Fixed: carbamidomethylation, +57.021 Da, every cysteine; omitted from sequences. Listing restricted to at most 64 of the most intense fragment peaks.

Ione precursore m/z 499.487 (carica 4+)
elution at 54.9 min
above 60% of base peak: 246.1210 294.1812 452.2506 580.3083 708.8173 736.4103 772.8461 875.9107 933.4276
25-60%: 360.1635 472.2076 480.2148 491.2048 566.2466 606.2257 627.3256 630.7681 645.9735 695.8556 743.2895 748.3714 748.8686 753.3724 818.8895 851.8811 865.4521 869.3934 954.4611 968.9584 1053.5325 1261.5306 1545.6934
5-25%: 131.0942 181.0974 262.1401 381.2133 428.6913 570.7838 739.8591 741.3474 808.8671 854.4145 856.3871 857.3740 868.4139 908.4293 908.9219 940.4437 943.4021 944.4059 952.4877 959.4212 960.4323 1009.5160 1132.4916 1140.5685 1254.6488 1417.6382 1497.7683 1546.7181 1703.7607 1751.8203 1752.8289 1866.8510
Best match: YLSAQRESTSIHDMNDK [almost certain, 99%]
Modified residues: none; Formula: C82H131N25O31S; Calculated mass: 1993.9164 Da; Backbone bonds with an ion: 16 of 16; Source protein: Liprin-alpha-2 (Ppfia2, Q8BSS9); Position in protein: 347-363; Observed mass: 1993.919 Da; Stretches of unproven order: none
Labelled peaks: c16 2+ at 933.4276 | c4 at 452.2506 | z13 2+ at 772.8461 | c15 2+ at 875.9107 | z2 at 246.1210 | c6 at 736.4103 | c2 at 294.1812 | z12 2+ at 708.8173 | c5 at 580.3083 | z11 2+ at 630.7681 | z15 2+ at 851.8811 | c13 2+ at 753.3724 | c14 2+ at 818.8895 | z3 at 360.1635 | z10 2+ at 566.2466 | c7 at 865.4521 | z4 at 491.2048 | z8 2+ at 472.2076 | c9 at 1053.5325 | c11 2+ at 627.3256 | z6 at 743.2895 | c12 2+ at 695.8556 | z13+H at 1545.6934 | z5 at 606.2257 | z11+H at 1261.5306 | z12+H at 1417.6382 | z7 2+ at 428.6913 | z15+H at 1703.7607 | c1 at 181.0974 | z10+H at 1132.4916 | c10 2+ at 570.7838 | c10 at 1140.5685 | z16 2+ at 908.4293 | c8 at 952.4877 | z1 at 131.0942 | y8 iso1 at 960.4323 | c3 at 381.2133 | y2 at 262.1401 | y8 at 959.4212 | z8 at 943.4021

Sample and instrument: The sample is from Mus musculus. Cross-linking mass spectrometry with the MS-cleavable cross-linker DSSO was used to map protein-protein interactions and complex architecture in synaptosome and microsome fractions from mouse hippocampus and cerebellum. Each preparation was fractionated by strong cation exchange and the later, higher-charged fractions were analysed by LC-MS. Experimental condition: run type: fraction series; strain: C57BL/6; material: hippocampus; extract: synaptosome fraction; treatment: DSSO cross-linking; fraction: SCX fraction 19. For digestion, trypsin was used. The fragmentation method was ETD, and the measurements were made on LTQ Orbitrap Elite.